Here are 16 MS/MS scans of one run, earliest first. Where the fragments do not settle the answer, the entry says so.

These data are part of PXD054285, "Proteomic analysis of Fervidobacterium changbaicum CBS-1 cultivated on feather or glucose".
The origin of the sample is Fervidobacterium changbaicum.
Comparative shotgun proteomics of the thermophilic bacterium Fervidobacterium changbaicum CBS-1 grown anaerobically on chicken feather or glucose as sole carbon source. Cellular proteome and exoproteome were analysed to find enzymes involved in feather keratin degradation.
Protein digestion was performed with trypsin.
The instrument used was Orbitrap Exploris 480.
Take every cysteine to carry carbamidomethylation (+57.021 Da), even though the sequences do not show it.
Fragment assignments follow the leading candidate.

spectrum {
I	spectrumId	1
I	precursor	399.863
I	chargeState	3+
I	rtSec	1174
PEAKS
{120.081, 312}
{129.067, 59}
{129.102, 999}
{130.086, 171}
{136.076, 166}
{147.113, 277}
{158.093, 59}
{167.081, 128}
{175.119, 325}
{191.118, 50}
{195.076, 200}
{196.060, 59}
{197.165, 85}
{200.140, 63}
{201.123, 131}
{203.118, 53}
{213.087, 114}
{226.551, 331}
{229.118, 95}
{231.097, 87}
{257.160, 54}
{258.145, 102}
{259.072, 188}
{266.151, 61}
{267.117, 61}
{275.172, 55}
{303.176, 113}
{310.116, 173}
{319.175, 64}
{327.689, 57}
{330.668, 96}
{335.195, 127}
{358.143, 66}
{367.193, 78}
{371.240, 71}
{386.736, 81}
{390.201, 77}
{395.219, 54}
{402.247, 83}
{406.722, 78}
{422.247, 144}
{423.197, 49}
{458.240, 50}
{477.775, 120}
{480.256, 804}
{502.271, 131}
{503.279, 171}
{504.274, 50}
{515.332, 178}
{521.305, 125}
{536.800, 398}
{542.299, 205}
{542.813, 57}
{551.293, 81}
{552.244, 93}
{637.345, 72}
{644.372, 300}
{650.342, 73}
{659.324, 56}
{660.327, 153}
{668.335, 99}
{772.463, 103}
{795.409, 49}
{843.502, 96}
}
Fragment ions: y1-H2O 129.10 | y1-NH3 130.09 | y1 147.11 | b3 310.12 | y3 335.20 | b4 423.20 | b5 552.24
What it could be:
#1 GDHIEPDVSTK (75%)
#2 something unlisted (25%)
Precursor neutral mass: 1196.567 Da

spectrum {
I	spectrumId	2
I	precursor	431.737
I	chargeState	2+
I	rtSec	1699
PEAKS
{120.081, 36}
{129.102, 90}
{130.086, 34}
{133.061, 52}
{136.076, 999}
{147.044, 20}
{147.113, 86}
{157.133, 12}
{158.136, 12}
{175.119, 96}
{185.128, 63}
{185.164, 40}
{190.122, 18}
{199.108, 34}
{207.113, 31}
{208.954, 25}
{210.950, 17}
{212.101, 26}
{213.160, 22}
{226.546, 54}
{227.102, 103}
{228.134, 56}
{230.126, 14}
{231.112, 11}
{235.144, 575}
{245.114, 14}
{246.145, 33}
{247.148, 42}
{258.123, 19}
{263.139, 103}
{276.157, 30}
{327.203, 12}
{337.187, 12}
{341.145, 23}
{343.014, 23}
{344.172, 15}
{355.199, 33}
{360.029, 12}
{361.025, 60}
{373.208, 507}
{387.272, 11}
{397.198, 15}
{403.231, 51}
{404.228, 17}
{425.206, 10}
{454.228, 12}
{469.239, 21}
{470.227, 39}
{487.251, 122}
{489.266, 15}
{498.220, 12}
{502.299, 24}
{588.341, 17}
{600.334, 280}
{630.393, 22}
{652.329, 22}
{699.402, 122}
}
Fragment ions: y1-H2O 129.10 | y1-NH3 130.09 | Imm-Y 136.08 | y1 147.11 | internal-VI-CO 185.16 | internal-PE-CO 199.11 | internal-NP 212.10 | internal-VI 213.16 | internal-PE 227.10 | internal-IN 228.13 | a2 235.14 | b2 263.14 | y2 276.16 | internal-VIN 327.20 | internal-NPE 341.15 | y3-H2O 355.20 | y3 373.21 | internal-INPE 454.23 | y4-H2O 469.24 | y4-NH3 470.23 | y4 487.25 | y5 600.33 | y6 699.40
What it could be:
#1 YVINPEK (99%)
Mods: none | Backbone bonds with an ion: 6 of 6 | Precursor neutral mass: 861.459 Da

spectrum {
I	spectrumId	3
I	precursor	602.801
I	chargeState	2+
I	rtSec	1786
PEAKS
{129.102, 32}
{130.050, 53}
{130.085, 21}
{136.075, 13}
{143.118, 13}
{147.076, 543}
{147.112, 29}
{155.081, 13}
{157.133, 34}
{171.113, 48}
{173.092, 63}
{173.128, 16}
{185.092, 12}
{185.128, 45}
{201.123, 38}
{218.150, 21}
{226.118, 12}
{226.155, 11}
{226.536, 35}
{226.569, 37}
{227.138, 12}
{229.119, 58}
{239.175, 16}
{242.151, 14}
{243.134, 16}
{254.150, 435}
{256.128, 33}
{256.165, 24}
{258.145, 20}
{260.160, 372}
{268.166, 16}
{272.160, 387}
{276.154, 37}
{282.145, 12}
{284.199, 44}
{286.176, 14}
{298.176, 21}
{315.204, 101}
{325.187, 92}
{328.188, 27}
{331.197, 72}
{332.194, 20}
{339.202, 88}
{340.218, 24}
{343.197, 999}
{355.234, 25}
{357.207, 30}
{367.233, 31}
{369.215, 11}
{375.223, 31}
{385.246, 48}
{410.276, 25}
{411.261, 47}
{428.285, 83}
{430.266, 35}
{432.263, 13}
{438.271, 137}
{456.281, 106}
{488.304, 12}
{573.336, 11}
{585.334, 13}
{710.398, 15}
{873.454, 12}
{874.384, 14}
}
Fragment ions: y1-H2O 129.10 | y1-NH3 130.09 | Imm-Y 136.08 | y1 147.11 | b2-H2O 185.09 | y2-NH3 201.12 | y2 218.15 | y6 573.34 | y7 710.40 | y8 873.45 | b8 874.38
What it could be:
#1 TTEYHAGNIAK (70%)
#2 something unlisted (30%)
Precursor neutral mass: 1203.587 Da

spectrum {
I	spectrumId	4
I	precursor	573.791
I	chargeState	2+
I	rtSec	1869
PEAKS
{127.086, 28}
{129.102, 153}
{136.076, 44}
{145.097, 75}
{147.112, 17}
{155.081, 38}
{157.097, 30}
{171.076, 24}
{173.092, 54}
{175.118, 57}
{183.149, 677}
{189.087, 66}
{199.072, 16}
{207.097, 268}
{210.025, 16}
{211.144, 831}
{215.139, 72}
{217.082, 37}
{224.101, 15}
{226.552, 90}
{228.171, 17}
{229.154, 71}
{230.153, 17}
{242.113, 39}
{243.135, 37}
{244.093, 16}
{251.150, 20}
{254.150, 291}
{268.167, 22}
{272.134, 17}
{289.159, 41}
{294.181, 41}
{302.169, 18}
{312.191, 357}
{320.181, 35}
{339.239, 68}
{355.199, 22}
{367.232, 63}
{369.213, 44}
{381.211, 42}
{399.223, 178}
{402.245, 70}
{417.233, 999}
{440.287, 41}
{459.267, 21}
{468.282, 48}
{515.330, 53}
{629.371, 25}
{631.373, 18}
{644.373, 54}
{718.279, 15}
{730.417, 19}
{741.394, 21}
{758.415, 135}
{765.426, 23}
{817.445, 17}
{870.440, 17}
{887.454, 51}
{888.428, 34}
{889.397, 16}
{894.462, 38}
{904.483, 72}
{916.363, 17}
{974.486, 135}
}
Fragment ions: a2 145.10 | b2-H2O 155.08 | b2 173.09 | y1 175.12 | b3-H2O 242.11 | y2-NH3 272.13 | y2 289.16 | y3 402.25 | y4 515.33 | y5 644.37 | y6-NH3 741.39 | y6 758.42 | y7 887.45 | y8 974.49
What it could be:
#1 ATSENELLNR (90%)
Mods: none | Backbone bonds with an ion: 8 of 9 | Precursor neutral mass: 1145.567 Da

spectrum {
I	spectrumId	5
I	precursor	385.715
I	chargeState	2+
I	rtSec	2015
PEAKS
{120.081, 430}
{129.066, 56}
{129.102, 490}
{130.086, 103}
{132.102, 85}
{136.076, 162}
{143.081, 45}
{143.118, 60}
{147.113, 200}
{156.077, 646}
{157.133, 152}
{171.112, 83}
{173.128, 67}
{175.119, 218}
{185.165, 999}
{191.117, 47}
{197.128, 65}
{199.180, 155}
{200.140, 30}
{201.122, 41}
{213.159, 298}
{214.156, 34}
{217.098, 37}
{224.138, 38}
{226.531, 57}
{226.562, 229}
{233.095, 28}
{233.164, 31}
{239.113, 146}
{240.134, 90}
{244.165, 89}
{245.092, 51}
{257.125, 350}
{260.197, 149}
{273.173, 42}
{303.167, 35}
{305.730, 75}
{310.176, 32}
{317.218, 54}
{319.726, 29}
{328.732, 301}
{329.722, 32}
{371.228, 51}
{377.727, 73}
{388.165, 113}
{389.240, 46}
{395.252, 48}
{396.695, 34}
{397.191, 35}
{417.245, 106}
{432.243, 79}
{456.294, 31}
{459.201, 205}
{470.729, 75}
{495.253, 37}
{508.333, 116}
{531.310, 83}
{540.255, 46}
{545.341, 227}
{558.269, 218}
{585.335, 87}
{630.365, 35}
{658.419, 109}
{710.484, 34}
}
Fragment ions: y1 156.08 | a2 185.17 | b2 213.16 | y2-H2O 239.11 | y2 257.13 | y3 388.17 | y4 459.20 | y5-H2O 540.26 | y5 558.27
What it could be:
#1 VIVAMTH (98%)
Mods: none | Backbone bonds with an ion: 5 of 6 | Precursor neutral mass: 769.415 Da

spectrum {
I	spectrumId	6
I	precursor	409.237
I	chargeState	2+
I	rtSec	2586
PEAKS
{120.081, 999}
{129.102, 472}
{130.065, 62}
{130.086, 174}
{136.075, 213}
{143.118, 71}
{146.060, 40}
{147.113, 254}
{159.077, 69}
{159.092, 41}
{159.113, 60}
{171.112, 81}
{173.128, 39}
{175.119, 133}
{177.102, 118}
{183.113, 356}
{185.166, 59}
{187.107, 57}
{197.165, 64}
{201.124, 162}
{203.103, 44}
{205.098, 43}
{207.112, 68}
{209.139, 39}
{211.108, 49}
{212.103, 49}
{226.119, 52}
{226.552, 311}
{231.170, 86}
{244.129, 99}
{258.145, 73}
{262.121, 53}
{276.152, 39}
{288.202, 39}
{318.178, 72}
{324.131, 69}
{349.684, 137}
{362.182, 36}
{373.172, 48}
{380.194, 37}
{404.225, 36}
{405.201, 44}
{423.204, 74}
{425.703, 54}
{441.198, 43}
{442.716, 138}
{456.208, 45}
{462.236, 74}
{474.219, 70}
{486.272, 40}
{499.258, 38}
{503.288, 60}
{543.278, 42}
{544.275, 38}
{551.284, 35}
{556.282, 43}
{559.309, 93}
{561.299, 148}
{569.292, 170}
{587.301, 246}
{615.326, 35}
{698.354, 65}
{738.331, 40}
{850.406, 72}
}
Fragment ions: no ion series assigned
What it could be: not identified
Precursor neutral mass: 816.459 Da

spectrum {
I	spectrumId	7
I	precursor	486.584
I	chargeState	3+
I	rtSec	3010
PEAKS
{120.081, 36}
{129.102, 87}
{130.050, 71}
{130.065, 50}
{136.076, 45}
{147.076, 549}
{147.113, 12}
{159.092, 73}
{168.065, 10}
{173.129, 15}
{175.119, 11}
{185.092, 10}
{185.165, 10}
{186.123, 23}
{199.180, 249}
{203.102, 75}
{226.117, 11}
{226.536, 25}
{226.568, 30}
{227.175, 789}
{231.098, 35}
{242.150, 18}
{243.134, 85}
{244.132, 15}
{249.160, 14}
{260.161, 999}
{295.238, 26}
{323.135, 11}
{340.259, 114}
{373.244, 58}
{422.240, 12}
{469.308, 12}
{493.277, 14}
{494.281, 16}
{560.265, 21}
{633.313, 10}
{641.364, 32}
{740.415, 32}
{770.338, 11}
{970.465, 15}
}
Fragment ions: Imm-W 159.09 | y2-H2O 185.09 | y2 203.10 | b4 469.31 | y5 560.27 | b6 641.36
What it could be:
#1 KINIGDWANDKPS (80%)
#2 something unlisted (20%)
Precursor neutral mass: 1456.730 Da

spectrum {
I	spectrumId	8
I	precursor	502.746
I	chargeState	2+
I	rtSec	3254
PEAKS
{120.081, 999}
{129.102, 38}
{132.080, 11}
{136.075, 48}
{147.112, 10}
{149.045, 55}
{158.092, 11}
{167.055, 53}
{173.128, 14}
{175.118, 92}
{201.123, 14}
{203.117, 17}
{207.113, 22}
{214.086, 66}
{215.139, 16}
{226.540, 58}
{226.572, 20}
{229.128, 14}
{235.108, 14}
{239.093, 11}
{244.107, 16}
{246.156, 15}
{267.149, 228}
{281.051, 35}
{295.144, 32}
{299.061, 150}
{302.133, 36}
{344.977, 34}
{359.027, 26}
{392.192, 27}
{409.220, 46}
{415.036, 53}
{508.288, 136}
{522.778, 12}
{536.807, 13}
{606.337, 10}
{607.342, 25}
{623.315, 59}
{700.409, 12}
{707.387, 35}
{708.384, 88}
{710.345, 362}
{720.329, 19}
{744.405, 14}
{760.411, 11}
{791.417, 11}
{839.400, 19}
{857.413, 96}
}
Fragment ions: Imm-F 120.08 | Imm-Y 136.08 | y1-NH3 158.09 | y1 175.12 | internal-FS-CO 207.11 | y2-NH3 229.13 | internal-FS 235.11 | y2 246.16 | a2 267.15 | b2 295.14 | internal-SDV 302.13 | y3-NH3 392.19 | y3 409.22 | y4 508.29 | y5 623.32 | y6 710.35 | y7-H2O 839.40 | y7 857.41
What it could be:
#1 FFSDVYAR (99%)
Mods: none | Backbone bonds with an ion: 7 of 7 | Precursor neutral mass: 1003.477 Da

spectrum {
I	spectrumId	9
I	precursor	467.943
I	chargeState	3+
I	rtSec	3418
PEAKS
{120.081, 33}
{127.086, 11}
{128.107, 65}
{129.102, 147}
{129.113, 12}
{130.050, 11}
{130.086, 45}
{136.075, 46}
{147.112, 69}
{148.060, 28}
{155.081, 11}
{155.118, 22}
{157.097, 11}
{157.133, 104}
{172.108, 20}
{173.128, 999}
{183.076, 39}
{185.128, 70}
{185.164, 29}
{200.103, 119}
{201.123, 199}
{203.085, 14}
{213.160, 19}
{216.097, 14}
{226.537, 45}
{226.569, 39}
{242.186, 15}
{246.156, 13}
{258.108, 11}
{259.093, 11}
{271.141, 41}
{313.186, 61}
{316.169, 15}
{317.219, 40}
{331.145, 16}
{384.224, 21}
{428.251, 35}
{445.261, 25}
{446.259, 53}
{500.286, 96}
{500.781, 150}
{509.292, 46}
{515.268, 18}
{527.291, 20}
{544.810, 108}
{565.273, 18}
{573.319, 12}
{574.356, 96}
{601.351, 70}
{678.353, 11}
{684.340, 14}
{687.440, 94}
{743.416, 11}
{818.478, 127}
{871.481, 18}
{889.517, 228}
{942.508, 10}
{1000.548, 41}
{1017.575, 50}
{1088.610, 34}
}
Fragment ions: y1-H2O 129.10 | y1-NH3 130.09 | y1 147.11 | internal-LA-CO 157.13 | internal-AQ-CO 172.11 | a2 173.13 | internal-LA 185.13 | internal-VL-CO 185.16 | internal-AQ 200.10 | b2 201.12 | internal-AM 203.09 | internal-VL 213.16 | y2-H2O 242.19 | internal-AQA 271.14 | internal-LAQ 313.19 | internal-AMI 316.17 | y3 317.22 | internal-QAM 331.15 | internal-LAQA 384.22 | y4-H2O 428.25 | y8^2 445.26 | y4 446.26 | y9-H2O^2 500.29 | y9-NH3^2 500.78 | y9^2 509.29 | y10^2 544.81 | y5 574.36 | y11^2 601.35 | y6 687.44 | y7 818.48 | y8 889.52 | y9-NH3 1000.55 | y9 1017.58 | y10 1088.61
What it could be:
#1 TVLAQAMIKEGLK (99%)
Mods: none | Backbone bonds with an ion: 10 of 12 | Precursor neutral mass: 1400.807 Da

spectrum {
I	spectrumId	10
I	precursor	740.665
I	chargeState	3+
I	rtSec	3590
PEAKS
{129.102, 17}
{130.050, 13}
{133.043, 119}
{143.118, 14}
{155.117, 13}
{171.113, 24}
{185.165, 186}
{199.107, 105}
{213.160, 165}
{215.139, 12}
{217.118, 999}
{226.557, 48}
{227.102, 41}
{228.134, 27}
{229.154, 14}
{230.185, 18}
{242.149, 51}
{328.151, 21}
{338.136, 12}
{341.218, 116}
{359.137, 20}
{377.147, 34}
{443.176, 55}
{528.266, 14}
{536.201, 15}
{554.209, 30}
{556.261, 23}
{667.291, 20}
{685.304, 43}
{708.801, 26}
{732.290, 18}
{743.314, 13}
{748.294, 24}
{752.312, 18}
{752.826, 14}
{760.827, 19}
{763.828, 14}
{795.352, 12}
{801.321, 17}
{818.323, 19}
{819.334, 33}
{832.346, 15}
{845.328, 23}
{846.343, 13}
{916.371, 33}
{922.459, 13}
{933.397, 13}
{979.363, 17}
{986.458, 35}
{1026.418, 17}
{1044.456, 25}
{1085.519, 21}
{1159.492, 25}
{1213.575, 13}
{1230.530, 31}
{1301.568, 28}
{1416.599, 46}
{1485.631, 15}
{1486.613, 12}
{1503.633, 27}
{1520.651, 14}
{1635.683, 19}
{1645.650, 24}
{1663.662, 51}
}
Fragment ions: Imm-C(cam) 133.04 | a2 185.17 | y2-H2O 199.11 | b2 213.16 | y2 217.12 | internal-PE 227.10 | internal-LQ 242.15 | internal-PET 328.15 | b3 341.22 | y3-H2O 359.14 | y3 377.15 | internal-PETD 443.18 | internal-PETDL 556.26 | internal-PETDLE 685.30 | y15-H2O^2 818.32 | y15-H2O 1635.68
What it could be:
#1 VLQPETDLECAKDAADSCPT (60%)
#2 something unlisted (40%)
Precursor neutral mass: 2218.973 Da

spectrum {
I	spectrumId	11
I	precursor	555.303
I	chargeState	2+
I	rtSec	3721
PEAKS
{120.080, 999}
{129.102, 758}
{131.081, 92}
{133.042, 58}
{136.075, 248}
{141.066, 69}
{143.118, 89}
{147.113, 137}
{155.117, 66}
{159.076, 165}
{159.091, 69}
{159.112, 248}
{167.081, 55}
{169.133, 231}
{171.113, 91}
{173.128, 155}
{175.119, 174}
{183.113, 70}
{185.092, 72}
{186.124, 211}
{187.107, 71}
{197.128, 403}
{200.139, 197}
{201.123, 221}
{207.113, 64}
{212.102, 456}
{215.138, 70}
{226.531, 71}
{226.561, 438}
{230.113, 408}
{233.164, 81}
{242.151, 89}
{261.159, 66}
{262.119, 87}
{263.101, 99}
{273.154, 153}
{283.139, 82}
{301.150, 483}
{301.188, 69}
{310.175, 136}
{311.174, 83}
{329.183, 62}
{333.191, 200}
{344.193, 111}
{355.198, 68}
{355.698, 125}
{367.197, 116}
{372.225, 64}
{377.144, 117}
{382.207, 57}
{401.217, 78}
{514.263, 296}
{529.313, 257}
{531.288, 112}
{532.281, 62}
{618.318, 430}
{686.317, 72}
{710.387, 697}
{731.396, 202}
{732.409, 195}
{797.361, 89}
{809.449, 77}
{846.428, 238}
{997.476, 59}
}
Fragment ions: Imm-F 120.08 | a2 131.08 | Imm-Y 136.08 | b2-H2O 141.07 | b2 159.08 | b3-H2O 212.10 | b3 230.11 | internal-AAV 242.15 | a4 273.15 | b4-H2O 283.14 | b4 301.15 | y2 310.18 | internal-SAAV 329.18 | internal-FGK 333.19 | y6^2 355.70 | y3 367.20 | b5-H2O 382.21 | internal-PVFG 401.22 | y4 514.26 | internal-PVFGK 529.31 | y6 710.39 | y7 809.45
What it could be:
#1 ASAAVPVFGKY (99%)
Mods: none | Backbone bonds with an ion: 7 of 10 | Precursor neutral mass: 1108.591 Da

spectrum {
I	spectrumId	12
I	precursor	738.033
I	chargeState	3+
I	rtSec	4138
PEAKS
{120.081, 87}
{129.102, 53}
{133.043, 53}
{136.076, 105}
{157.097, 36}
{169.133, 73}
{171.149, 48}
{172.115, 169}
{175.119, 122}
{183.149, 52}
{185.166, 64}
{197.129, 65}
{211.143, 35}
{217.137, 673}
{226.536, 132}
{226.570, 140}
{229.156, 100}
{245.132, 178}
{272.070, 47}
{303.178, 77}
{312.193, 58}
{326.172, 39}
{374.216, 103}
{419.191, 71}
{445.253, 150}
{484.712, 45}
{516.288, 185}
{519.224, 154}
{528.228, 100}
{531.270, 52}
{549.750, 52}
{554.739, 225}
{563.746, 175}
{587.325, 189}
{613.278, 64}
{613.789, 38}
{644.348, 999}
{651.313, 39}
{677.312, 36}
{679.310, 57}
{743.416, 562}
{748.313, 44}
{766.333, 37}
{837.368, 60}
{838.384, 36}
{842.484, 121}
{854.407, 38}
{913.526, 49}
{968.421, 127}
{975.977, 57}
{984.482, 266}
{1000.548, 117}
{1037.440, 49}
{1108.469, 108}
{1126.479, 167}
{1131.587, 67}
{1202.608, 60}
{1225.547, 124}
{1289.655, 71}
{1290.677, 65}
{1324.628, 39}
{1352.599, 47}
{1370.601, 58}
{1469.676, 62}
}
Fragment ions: internal-VG-CO 129.10 | internal-VG 157.10 | internal-PV-CO 169.13 | y1 175.12 | internal-IP-CO 183.15 | internal-PV 197.13 | internal-IP 211.14 | a2 217.14 | b2 245.13 | y3 303.18 | internal-PVE 326.17 | y4 374.22 | y5 445.25 | y6 516.29 | y7 587.33 | y8 644.35 | y9 743.42 | y10 842.48 | y11 913.53 | y21-NH3^2 975.98 | y21^2 984.48 | y12 1000.55 | y13 1131.59 | y15 1289.66 | b13-H2O 1352.60 | b13 1370.60 | b14 1469.68
What it could be:
#1 MIPVESEHSAMSAVVGAAAAGAR (99%)
Mods: none | Backbone bonds with an ion: 14 of 22 | Precursor neutral mass: 2211.077 Da

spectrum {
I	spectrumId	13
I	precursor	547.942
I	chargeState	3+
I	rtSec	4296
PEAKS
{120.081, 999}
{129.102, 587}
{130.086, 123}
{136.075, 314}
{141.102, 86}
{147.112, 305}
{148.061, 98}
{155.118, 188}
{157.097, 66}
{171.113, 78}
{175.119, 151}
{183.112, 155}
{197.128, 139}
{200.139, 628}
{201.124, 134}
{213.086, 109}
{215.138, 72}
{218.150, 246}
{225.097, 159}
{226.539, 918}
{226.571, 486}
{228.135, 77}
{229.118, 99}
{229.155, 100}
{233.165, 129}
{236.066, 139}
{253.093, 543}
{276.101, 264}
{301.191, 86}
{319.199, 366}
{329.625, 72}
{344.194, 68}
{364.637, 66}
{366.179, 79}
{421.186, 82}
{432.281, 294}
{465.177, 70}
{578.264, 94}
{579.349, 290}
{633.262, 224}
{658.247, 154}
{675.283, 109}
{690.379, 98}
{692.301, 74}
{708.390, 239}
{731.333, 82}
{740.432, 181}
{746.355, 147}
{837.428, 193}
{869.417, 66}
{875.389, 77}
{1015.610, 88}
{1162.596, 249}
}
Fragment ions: Imm-F 120.08 | y1-H2O 129.10 | y1-NH3 130.09 | y1 147.11 | internal-IT-H2O 197.13 | a2 200.14 | y2-NH3 201.12 | internal-PD 213.09 | internal-IT 215.14 | y2 218.15 | internal-DH-CO 225.10 | b2 228.14 | internal-ID 229.12 | internal-DH 253.09 | y3-H2O 301.19 | y3 319.20 | internal-IDH 366.18 | y4 432.28 | y5 579.35 | y6-H2O 690.38 | b6 692.30 | y6 708.39 | y7 837.43 | y10 1162.60
What it could be:
#1 NIDHPDIEEFITAK (99%)
Mods: none | Backbone bonds with an ion: 10 of 13 | Precursor neutral mass: 1640.804 Da

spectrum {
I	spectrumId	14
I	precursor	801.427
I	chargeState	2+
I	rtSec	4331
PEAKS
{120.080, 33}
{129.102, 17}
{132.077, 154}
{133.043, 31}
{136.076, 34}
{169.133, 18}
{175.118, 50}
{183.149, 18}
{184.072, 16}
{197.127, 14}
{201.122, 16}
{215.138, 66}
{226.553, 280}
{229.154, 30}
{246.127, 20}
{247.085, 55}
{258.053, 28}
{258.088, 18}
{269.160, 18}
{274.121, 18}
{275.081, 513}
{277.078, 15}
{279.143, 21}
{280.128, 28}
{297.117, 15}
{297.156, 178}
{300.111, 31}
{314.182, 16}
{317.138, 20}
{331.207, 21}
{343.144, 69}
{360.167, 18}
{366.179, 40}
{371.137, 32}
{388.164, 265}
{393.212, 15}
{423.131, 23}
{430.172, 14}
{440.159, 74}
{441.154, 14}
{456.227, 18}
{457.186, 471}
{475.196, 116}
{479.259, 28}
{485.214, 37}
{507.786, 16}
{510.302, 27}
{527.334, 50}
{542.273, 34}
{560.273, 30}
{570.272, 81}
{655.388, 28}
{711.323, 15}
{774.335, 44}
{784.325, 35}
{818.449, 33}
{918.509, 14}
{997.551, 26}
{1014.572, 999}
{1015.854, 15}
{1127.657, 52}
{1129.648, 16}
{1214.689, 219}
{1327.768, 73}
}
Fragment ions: Imm-C(cam) 133.04 | Imm-Y 136.08 | internal-PV-CO 169.13 | y1 175.12 | internal-PV 197.13 | internal-IS 201.12 | internal-CI-CO 246.13 | a2 247.09 | b2-NH3 258.05 | internal-CI 274.12 | b2 275.08 | y3-NH3 314.18 | y3 331.21 | a3 360.17 | b3-NH3 371.14 | b3 388.16 | b4-H2O 457.19 | b4 475.20 | y9^2 507.79 | y5-NH3 510.30 | y5 527.33 | b5-H2O 570.27 | y6 655.39 | y7 818.45 | y9-NH3 997.55 | y9 1014.57 | y10 1127.66 | y11 1214.69 | y12 1327.77
What it could be:
#1 NCISIPVYQPVGVR (99%)
Mods: only the fixed ones | Backbone bonds with an ion: 9 of 13 | Precursor neutral mass: 1600.839 Da

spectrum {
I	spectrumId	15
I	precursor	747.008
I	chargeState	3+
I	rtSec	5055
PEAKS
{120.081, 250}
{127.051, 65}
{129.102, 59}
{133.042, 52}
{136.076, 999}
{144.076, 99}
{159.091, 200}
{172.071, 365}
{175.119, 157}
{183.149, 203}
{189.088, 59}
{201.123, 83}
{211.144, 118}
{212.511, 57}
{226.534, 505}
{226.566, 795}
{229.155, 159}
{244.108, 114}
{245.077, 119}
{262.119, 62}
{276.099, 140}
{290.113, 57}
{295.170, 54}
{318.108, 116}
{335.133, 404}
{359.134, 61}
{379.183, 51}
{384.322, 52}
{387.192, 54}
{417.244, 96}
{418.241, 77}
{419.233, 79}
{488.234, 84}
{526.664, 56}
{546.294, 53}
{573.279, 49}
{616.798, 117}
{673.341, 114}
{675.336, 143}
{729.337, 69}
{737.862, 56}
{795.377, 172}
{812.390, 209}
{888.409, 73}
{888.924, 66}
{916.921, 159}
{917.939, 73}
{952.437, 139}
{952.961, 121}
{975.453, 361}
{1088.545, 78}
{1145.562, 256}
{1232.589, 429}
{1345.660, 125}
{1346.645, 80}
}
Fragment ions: Imm-Y 136.08 | a2 144.08 | Imm-W 159.09 | b2 172.07 | y1 175.12 | internal-LS 201.12 | internal-GW 244.11 | internal-DE 245.08 | b3-NH3 318.11 | b3 335.13 | internal-GWD 359.13 | y3 417.24 | y7^2 488.23 | y4 546.29 | y9^2 573.28 | y10^2 616.80 | y11^2 673.34 | y5 675.34 | y12-NH3^2 729.34 | y12^2 737.86 | y13^2 795.38 | y6 812.39 | y14^2 888.41 | y15^2 916.92 | y16^2 952.44 | y7 975.45 | y8 1088.55 | y9 1145.56 | y10 1232.59 | y11 1345.66
What it could be:
#1 NGYAGWDELSGIYHEELER as its M+1 isotope (99%)
Mods: none | Backbone bonds with an ion: 16 of 18 | Precursor neutral mass: 2238.002 Da (M+1 peak)

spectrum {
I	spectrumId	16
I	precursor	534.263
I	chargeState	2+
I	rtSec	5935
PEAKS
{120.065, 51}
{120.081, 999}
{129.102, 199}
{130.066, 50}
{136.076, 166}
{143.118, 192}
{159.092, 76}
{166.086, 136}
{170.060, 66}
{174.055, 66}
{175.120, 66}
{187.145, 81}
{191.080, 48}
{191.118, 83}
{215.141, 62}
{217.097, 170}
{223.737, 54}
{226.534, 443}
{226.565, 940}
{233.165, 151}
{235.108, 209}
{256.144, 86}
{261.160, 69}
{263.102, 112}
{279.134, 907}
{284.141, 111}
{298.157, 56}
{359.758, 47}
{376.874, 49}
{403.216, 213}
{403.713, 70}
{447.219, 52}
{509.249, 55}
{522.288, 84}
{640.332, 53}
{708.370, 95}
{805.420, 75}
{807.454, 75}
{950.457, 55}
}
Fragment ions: Imm-F 120.08 | Imm-W 159.09 | y1 166.09 | a2 235.11 | y2-H2O 261.16 | b2 263.10 | y6^2 403.22 | y4 522.29 | y5 708.37 | y6 805.42
What it could be:
#1 FDPWKDLF (70%)
#2 something unlisted (30%)
Precursor neutral mass: 1066.511 Da